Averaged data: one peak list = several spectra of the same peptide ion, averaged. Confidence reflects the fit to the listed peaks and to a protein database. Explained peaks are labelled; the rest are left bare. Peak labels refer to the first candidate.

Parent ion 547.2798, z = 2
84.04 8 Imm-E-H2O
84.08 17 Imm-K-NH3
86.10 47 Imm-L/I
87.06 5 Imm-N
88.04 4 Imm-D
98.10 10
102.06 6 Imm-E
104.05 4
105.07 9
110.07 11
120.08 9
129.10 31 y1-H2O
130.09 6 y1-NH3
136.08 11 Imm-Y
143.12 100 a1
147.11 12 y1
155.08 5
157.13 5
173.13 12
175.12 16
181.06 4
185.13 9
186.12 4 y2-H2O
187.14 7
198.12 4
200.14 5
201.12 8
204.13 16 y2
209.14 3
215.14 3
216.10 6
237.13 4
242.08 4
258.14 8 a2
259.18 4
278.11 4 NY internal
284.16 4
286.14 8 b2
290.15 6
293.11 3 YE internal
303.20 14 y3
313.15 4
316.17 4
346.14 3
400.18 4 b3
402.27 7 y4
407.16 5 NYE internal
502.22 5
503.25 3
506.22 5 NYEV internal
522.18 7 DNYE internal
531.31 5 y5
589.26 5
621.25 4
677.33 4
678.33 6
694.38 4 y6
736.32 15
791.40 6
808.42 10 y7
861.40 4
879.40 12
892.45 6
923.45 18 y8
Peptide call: [Carbamidomethyl]-IDNYEVVGK, firm
Bond coverage: 8 of 8
Protein: Aspartate carbamoyltransferase regulatory chain (pyrI, P0A7F3)
Residues whose order the peaks leave open: none

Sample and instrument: Sample organism: Escherichia coli. Ion dissociation was performed by HCD.